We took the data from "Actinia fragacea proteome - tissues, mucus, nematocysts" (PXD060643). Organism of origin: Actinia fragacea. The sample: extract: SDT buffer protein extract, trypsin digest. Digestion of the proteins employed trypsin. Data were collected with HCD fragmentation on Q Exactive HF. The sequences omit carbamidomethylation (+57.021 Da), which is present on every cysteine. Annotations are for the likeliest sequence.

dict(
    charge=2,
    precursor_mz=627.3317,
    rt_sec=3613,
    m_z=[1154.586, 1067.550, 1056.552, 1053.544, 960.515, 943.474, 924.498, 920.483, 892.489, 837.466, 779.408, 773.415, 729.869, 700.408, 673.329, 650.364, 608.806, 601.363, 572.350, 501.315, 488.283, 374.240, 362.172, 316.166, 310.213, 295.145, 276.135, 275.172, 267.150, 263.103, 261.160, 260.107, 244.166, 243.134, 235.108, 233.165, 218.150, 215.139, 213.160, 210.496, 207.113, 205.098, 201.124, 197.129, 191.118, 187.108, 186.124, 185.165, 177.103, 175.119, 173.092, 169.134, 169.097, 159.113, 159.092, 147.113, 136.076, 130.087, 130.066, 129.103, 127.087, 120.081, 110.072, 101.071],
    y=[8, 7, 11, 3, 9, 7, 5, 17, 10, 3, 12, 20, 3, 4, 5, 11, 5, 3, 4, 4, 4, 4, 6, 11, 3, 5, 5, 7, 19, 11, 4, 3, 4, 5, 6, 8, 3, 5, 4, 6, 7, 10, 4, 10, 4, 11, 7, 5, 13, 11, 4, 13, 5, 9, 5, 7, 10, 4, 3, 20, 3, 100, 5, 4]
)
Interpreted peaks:
m/z 218.150: y_2 +KA
m/z 275.172: y_3 +G
m/z 374.240: y_4 +V
m/z 488.283: y_5 +N
m/z 601.363: y_6 +L
m/z 773.415: y_8 +GD
m/z 920.483: y_9 +F
m/z 1067.550: y_10 +F
m/z 1154.586: y_11 +S
m/z 187.108: b_2 +VS
m/z 201.124: y_2-NH3
m/z 169.097: b_2-H2O
m/z 316.166: b_3-H2O
m/z 159.113: a_2
m/z 120.081: imm(F)
Candidate peptides:
* VSFFGDLNVGKA [0.99]
Modified residues: none
Chemical formula: C58H88N14O17
Precursor mass error: +2.9 ppm
Explained intensity: 39%
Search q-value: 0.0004
Cleavage: one end was not made by the enzyme
Residues whose order the peaks leave open: G5-D6, K11-A12